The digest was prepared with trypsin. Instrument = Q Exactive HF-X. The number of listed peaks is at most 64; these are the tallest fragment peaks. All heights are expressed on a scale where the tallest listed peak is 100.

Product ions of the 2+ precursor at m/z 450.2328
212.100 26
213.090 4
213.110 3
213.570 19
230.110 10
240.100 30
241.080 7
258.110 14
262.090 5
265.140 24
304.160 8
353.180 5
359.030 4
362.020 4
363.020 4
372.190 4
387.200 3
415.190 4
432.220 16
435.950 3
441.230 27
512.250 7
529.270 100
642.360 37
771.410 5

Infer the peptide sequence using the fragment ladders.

Precursor m/z 450.2328, charge 2+, neutral mass 898.451 Da.

From the C-terminus, the y series, with water plus one proton (19.018) as its origin:
y2 304.160: +285.142 = a gap that fits E + R, or V + W (order open)
y3 432.220: +128.060 = Q
y4 529.270: +97.050 = P
y5 642.360: +113.090 = L/I
y6 771.410: +129.050 = E
Gap between the last y ion and the whole peptide (MH+): 128.05 = Q

Result: QELPQ[gap 285.142], incomplete where a mass is shown. L stands for leucine or isoleucine, which have the same mass.

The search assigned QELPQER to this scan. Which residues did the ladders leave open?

285.142 Da is ER, whose residues add up to 285.144.
The whole peptide comes to 898.451 Da, against 898.451 measured.

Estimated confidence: confident, 99%
Ions assigned: 230.110 is a2, 240.100 is b2-18, 241.080 is b2-17, 258.110 is b2, 265.140 is y4^2, 304.160 is y2, 353.180 is b3-18, 415.190 is y3-17, 432.220 is y3, 441.230 is prec-18^2, 512.250 is y4-17, 529.270 is y4, 642.360 is y5, 771.410 is y6